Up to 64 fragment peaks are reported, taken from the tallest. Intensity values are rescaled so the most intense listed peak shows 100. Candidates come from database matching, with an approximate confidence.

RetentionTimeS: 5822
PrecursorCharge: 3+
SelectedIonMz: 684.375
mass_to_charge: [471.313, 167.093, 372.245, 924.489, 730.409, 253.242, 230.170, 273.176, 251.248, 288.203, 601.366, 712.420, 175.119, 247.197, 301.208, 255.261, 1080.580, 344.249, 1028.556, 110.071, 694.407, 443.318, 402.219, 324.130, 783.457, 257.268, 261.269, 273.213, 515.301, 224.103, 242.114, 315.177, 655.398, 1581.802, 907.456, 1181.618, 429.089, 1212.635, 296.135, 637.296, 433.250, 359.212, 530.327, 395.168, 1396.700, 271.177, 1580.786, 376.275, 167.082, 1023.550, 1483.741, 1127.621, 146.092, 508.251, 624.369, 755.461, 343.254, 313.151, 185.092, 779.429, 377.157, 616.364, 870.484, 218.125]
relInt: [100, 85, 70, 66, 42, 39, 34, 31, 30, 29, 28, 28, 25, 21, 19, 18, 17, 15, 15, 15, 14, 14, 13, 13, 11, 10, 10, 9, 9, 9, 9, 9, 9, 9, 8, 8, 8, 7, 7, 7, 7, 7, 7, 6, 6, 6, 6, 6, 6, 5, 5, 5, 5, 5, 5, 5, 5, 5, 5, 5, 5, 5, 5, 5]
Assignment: [TMT6plex]-AAVPSGASTGVH[Carbamidomethyl]EALELR [90%]
PTMs: a TMT 6/10/11-plex tag on the N-terminus and carbamidomethylation on H12 | Molecular formula: C85[13C]4H148N25[15N]O29 | Calculated mass: 2050.1010 Da | Measured neutral mass: 2050.103 Da
Assigned peaks: Imm-H (110.07); internal PS-H2O (167.08); y1 (175.12); internal PS (185.09); internal PSG-H2O (224.10); tag ion (230.17); internal PSG (242.11); y2-NH3 (271.18); a1 (273.21); y2 (288.20); internal H[Carbamidomethyl]E-CO (296.14); b1 (301.21); internal PSGA (313.15); internal H[Carbamidomethyl]E (324.13); a2 (344.25); b2 (372.25); internal H[Carbamidomethyl]EA-H2O (377.16); internal H[Carbamidomethyl]EA (395.17); a3 (443.32); b3 (471.31); internal H[Carbamidomethyl]EAL (508.25); y4 (530.33); y5 (601.37); b5 (655.40); b6-H2O (694.41); b6 (712.42); y6 (730.41); a7 (755.46); b7 (783.46); b8 (870.48); y7-NH3 (907.46); y7 (924.49); y8 (1023.55); b10 (1028.56); y9 (1080.58); b11 (1127.62); y10 (1181.62); y14 (1483.74); y15 (1580.79); y15 iso1 (1581.80)

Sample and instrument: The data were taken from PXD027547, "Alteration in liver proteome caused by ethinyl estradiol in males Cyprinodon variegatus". The biological source of the sample is Cyprinodon variegatus. Recorded for this sample: run type: fraction series; material: liver; sex: male; TMT mix: 5 ethinyl estradiol 100 ng/L pools and 5 solvent control (DMSO) pools; time: 7 days exposure. Enzyme: trypsin. Instrument | LTQ Orbitrap Elite.